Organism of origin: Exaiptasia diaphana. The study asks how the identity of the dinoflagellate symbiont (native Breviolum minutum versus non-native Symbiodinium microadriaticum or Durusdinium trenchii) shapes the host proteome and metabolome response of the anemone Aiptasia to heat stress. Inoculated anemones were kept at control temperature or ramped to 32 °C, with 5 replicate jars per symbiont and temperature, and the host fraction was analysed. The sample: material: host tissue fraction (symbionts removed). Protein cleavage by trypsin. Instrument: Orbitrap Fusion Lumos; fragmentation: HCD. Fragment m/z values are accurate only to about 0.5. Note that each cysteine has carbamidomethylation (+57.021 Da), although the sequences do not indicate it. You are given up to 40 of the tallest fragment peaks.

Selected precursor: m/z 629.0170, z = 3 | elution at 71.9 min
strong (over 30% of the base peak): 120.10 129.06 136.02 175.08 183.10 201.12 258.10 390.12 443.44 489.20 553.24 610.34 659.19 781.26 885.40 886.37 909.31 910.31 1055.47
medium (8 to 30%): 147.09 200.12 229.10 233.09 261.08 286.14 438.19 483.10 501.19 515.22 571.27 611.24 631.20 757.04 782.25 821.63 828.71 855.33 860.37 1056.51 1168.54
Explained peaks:
ion	m/z
y1 +K	147.09
y8	885.40
y8^2	443.44
y10 +GL	1055.47
y11 +I	1168.54
y11^3	390.12
y15^2	828.71
y15^3	553.24
b2 +EV	229.10
b4 +PY	489.20
b9^2	501.19
y1-H2O	129.06
a2	201.12
imm(Y)	136.02
y8 isotope	886.37
y10 isotope	1056.51
Peptide: EVPYEVIGLPDDKIGIK
Conf.: 90%
Next best: none close
Mods: none
Mass error: +2.5 ppm
Backbone bonds with an ion: 6 of 16
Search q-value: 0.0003
Protein: Heat shock 70 kDa protein 4-like (A0A913XJ67)
Position in protein: 86-102
Protein's organism: Exaiptasia diaphana
Observed mass: 1884.029 Da